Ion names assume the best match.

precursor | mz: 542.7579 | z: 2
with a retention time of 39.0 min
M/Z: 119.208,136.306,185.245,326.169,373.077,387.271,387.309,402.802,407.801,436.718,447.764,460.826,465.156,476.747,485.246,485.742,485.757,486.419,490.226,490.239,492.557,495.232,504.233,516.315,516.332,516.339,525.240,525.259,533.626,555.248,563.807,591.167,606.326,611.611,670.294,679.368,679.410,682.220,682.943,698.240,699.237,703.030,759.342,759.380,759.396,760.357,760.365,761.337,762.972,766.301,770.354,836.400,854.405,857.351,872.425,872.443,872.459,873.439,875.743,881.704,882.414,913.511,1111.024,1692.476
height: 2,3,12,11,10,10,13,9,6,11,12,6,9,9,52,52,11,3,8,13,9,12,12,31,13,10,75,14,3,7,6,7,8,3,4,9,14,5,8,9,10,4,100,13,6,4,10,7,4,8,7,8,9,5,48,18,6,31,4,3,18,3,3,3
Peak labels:
m/z 759.342: y5
m/z 485.246: y7++
m/z 872.425: y6
m/z 516.315: y4
m/z 436.718: y6++
m/z 326.169: b3
m/z 387.271: y3
m/z 854.405: y6-H2O
m/z 698.240: b5
Peptide candidates: {"DPLY[Phospho]EIVR": 0.99}
Error: +1.0 ppm
Explained intensity: 33%
Backbone bonds with an ion: 5 of 7
Source protein: Activity-dependent neuroprotector homeobox protein (ADNP, Q9H2P0)

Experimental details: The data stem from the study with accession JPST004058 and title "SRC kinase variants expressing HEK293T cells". Species sampled: Homo sapiens. HEK293T cells expressing GFP-fused SRC kinase domain variants were compared with GFP-only control cells. Phosphopeptides were enriched and analysed by phosphoproteomics to study the effects of the variants. Enzymatic digestion was performed using trypsin.